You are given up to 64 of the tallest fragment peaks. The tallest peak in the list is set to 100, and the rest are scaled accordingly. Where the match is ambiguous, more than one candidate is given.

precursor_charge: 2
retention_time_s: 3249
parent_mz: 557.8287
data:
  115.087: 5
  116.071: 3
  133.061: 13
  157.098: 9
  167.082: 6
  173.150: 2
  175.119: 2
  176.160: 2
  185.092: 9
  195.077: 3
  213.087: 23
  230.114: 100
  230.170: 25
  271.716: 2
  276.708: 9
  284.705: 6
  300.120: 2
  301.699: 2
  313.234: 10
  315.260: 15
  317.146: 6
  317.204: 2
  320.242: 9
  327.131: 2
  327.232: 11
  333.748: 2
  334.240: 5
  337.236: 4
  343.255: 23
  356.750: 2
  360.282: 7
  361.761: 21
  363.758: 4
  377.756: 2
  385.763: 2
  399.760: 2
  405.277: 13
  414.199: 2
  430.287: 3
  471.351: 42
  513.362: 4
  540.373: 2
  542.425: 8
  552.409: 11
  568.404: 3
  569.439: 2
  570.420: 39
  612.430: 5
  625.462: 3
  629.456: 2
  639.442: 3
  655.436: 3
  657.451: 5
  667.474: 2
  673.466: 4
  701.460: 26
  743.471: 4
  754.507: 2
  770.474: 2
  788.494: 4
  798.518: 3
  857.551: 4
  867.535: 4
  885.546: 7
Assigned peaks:
133.061 → y1
230.114 → y2
317.146 → y3
414.199 → y4
471.351 → b2
570.420 → b3
701.460 → b4
798.518 → b5
399.760 → b5²⁺
885.546 → b6
213.087 → y2-NH3
300.120 → y3-NH3
552.409 → b3-H2O
867.535 → b6-H2O
542.425 → a3
673.466 → a4
857.551 → a6
157.098 → internal-PS-CO
167.082 → internal-PS-H2O
185.092 → internal-PS
230.170 → whole tag
Candidate: IK[TMT6plex]VMPSPN
Estimated probability: 99%
Alternative assignments: none close
Modified residues: a TMT 6/10/11-plex tag on K2
Elemental formula: C47[13C]4H88N11[15N]O13S
Intensity explained: 61%
Cleavages seen: 6 of 7
From protein: GM14349p (anon-WO0153538.36, Q9VAC1)
Precursor neutral mass: 1113.643 Da
Residues the ladder does not order: I1-K2

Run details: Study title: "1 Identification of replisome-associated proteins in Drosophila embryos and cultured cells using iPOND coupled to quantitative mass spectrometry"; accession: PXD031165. Taxon: Drosophila melanogaster. Recorded for this sample: extract: iPOND streptavidin pull-down of EdU-labelled nascent chromatin; multiplexed conditions: EdU pulse and thymidine chase replicates. Enzyme: trypsin. Spectra were acquired by HCD fragmentation.